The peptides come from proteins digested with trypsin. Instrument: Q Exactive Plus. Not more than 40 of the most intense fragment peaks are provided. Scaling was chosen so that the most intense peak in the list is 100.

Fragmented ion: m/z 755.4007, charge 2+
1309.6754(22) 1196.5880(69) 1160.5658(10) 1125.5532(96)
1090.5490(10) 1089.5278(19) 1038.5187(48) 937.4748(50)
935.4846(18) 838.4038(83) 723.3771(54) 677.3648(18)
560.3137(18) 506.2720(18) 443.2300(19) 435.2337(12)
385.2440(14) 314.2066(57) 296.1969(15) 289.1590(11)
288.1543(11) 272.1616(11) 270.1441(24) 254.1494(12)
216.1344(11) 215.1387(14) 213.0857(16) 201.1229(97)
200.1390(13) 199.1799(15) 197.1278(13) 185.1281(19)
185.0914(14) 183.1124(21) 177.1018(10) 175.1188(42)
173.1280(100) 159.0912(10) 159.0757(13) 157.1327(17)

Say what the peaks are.
175.1188 = y1 +R | 560.3137 = y5 | 723.3771 = y6 +Y | 838.4038 = y7 +D | 937.4748 = y8 +V | 1038.5187 = y9 +T | 1125.5532 = y10 +S | 1196.5880 = y11 +A | 1309.6754 = y12 +L | 201.1229 = b2 +SI | 314.2066 = b3 +L | 385.2440 = b4 +A | 183.1124 = b2-H2O | 296.1969 = b3-H2O | 173.1280 = a2 | 157.1327 = int LA-CO | 159.0757 = int AS | 185.1281 = int LA | 254.1494 = int LAS-H2O | 270.1441 = int STV-H2O | 272.1616 = int LAS | 288.1543 = int STV

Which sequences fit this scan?
SILASTVDYNASIR
Probability correct: 99%

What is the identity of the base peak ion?
m/z 173.1280 is identified as a2, representing the first 2 residues (SI), charge 1+, minus CO.